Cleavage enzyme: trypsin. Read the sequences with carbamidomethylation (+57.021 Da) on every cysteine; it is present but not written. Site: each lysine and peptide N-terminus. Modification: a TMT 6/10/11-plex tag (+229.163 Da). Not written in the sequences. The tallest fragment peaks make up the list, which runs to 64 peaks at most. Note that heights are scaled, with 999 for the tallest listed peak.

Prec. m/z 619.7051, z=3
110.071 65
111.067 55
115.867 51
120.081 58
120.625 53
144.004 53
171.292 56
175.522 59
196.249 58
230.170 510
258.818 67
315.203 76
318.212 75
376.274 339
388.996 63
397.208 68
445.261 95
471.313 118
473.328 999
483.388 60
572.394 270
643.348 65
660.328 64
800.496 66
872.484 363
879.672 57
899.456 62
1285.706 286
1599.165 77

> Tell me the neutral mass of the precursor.
Mass (neutral) 1856.093 Da, computed as (m/z − 1.00728) × 3.

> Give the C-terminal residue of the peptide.
Lysine, i.e. K.

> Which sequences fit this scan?
* GLAFRDPALDVPK: very high

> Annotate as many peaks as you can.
[(120.081, "immonium F"), (230.170, "tag ion"), (376.274, "y1"), (397.208, "internal DPAL"), (445.261, "b6^2"), (471.313, "b3"), (473.328, "y2"), (572.394, "y3"), (643.348, "b10^2"), (800.496, "y5"), (872.484, "b6-NH3"), (1285.706, "b10")]

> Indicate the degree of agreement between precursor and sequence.
The theoretical m/z is 619.7048, which gives an error of +0.5 ppm.

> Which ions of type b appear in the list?
b3, b6 and b10.